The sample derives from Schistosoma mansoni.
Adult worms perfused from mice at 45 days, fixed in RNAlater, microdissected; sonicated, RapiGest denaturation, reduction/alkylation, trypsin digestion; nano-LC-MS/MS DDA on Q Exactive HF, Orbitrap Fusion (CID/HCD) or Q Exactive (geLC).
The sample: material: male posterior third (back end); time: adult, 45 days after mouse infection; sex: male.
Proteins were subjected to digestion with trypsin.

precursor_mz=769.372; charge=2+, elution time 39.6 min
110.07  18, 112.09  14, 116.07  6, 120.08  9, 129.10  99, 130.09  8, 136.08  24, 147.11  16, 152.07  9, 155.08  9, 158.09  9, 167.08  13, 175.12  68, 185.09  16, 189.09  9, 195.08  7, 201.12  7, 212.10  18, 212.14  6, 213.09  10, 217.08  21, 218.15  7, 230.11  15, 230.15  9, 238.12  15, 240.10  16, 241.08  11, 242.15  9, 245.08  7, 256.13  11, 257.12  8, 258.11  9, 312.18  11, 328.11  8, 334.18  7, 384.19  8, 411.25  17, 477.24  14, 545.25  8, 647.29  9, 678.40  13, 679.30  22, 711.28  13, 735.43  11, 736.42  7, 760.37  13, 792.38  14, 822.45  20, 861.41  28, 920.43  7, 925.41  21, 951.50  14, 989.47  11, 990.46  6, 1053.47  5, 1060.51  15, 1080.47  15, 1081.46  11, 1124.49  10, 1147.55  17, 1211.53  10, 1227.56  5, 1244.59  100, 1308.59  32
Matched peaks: y1 +R 175.12 | y5 711.28 | y7 +TI 925.41 | y8 +Q 1053.47 | y9 +A 1124.49 | y10 +S 1211.53 | y11 +P 1308.59 | b2 +TK 230.15 | y1-17 158.09 | y7-64 861.41 | y8-64 989.47 | y9-64 1060.51 | y11-64 1244.59 | b2-18 212.14 | p-18^2 760.37 | immonium R-17 112.09
Leading candidate: TKPSAQTIM[Oxidation]EMER - 55% or TKPSAQTIMEM[Oxidation]ER - 45%
Localization is not certain.
Protein: Putative titin (G4V6G9); Organism: Schistosoma mansoni; Measured neutral mass: 1536.729 Da